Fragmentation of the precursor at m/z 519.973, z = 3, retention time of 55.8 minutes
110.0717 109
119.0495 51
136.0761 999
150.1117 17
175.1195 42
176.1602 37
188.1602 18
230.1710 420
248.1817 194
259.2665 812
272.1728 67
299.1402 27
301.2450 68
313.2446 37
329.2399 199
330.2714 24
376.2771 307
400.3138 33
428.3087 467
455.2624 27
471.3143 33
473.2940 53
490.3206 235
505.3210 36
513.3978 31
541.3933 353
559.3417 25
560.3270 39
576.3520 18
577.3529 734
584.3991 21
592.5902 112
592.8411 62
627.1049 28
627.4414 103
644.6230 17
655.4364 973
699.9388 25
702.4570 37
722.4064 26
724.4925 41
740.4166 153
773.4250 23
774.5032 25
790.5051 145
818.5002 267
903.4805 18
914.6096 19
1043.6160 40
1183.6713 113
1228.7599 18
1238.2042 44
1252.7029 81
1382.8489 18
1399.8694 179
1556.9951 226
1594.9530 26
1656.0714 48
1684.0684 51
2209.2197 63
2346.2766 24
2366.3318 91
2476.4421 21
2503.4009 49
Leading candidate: [TMT6plex]-VVINYYSNK[TMT6plex] [99%]
Mods: a TMT 6/10/11-plex tag on the N-terminus and a TMT 6/10/11-plex tag on K9 | Formula: C67[13C]8H118N14[15N]2O19 | Calculated mass: 1556.8968 Da | Bond coverage: 8 of 8 | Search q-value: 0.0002 | Protein match: Glucose 1-dehydrogenase (gdh, P12310) | Residues: 34-42 | Measured neutral mass: 1556.897 Da | Order not fixed by the main ion series: none
Identified fragments:
110.0717 109 ?
119.0495 51 ?
136.0761 999 immonium Y
150.1117 17 ?
175.1195 42 ?
176.1602 37 ?
188.1602 18 ?
230.1710 420 whole tag
248.1817 194 ?
259.2665 812 ?
272.1728 67 ?
299.1402 27 ?
301.2450 68 a1
313.2446 37 ?
329.2399 199 b1
330.2714 24 ?
376.2771 307 y1
400.3138 33 a2
428.3087 467 b2
455.2624 27 ?
471.3143 33 ?
473.2940 53 y2-NH3
490.3206 235 y2
505.3210 36 ?
513.3978 31 a3
541.3933 353 b3
559.3417 25 y3-H2O
560.3270 39 y3-NH3
576.3520 18 ?
577.3529 734 y3
584.3991 21 ?
592.5902 112 ?
592.8411 62 ?
627.1049 28 ?
627.4414 103 a4
644.6230 17 ?
655.4364 973 b4
699.9388 25 ?
702.4570 37 ?
722.4064 26 y4-H2O
724.4925 41 ?
740.4166 153 y4
773.4250 23 ?
774.5032 25 ?
790.5051 145 a5
818.5002 267 b5
903.4805 18 y5
914.6096 19 ?
1043.6160 40 ?
1183.6713 113 ?
1228.7599 18 ?
1238.2042 44 ?
1252.7029 81 ?
1382.8489 18 ?
1399.8694 179 ?
1556.9951 226 ?
1594.9530 26 ?
1656.0714 48 ?
1684.0684 51 ?
2209.2197 63 ?
2346.2766 24 ?
2366.3318 91 ?
2476.4421 21 ?
2503.4009 49 ?

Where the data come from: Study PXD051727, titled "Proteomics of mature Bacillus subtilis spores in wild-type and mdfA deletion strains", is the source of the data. Source species: Bacillus subtilis PY79. Sample details: strain: PY79; material: mature spores; extract: high pH reversed-phase peptide fraction; fraction: 7. Protease used: trypsin. Analysis was carried out on Orbitrap Fusion.